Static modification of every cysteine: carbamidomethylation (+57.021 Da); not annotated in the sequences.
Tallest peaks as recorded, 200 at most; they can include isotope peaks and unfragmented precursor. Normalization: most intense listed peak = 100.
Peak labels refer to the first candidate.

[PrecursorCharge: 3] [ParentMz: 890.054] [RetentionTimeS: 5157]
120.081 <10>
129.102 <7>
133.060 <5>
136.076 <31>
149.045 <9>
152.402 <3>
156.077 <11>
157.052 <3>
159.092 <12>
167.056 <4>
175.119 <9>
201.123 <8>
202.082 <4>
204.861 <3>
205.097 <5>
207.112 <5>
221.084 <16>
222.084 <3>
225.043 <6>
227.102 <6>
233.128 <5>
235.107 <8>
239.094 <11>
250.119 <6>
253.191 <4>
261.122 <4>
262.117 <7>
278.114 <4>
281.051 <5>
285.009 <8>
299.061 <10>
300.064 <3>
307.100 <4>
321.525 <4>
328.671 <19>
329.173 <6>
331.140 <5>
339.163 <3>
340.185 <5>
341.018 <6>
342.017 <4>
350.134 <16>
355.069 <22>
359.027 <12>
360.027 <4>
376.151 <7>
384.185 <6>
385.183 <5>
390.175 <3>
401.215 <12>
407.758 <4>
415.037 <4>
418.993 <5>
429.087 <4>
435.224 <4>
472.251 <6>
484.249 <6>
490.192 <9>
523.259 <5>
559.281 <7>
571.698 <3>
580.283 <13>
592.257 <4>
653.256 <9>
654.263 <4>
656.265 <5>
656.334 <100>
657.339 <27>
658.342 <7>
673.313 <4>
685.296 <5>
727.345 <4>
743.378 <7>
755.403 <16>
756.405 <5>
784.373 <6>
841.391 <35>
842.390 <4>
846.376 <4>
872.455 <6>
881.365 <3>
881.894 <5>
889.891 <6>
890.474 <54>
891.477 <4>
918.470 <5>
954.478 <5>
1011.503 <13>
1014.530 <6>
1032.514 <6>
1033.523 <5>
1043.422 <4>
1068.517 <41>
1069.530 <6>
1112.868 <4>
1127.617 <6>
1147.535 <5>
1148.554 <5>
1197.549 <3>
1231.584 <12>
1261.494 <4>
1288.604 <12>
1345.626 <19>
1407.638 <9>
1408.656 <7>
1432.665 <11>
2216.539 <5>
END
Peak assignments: 175.12 y(1) | 401.22 y(3) | 472.25 y(4) | 559.28 y(5) | 656.33 y(6) | 328.67 y(6)++ | 755.40 y(7) | 918.47 y(8) | 1032.51 y(9) | 1147.54 y(10) | 1407.64 y(12) | 235.11 b(2) | 350.13 b(3) | 592.26 b(5) | 1043.42 b(9) | 1261.49 b(11) | 384.19 y(3)-NH3 | 207.11 a(2) | 376.15 internal PYD | 490.19 internal PYDN | 653.26 internal PYDNY | 136.08 Imm-Y | 329.17 y(6)++ iso1 | 654.26 internal PYDNY iso1 | 657.34 y(6) iso1 | 658.34 y(6) iso2 | 756.41 y(7) iso1 | 1033.52 y(9) iso1
Call: YADIESSNYM(ox)APYDNYVPSAPER
Assignment confidence: 99%
Modifications: oxidation on M10
Elemental formula: C117H166N28O42S
Monoisotopic mass: 2667.1435 Da
Intensity explained: 37%
Protein: Platelet-derived growth factor receptor beta (PDGFRB, P09619)
Residues: 763-785
Protein's organism: Homo sapiens
Order not shown by the fragments: Y1-A2, I4-E5, S6-Y9, M10-A11, P12-Y13, P21-E22

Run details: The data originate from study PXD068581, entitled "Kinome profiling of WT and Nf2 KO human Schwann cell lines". Sample origin: Homo sapiens. Experimental condition: strain: hTERT ipn02.3 2lambda Schwann cell line; material: cultured Schwann cells; genotype: NF2 knockout; clone: NF2 knockout clone 3; medium: DMEM with 10% fetal bovine serum; extract: multiplexed kinase inhibitor bead (MIB) enrichment. Protein digestion was performed with trypsin. Instrument and fragmentation method: Q Exactive HF, HCD.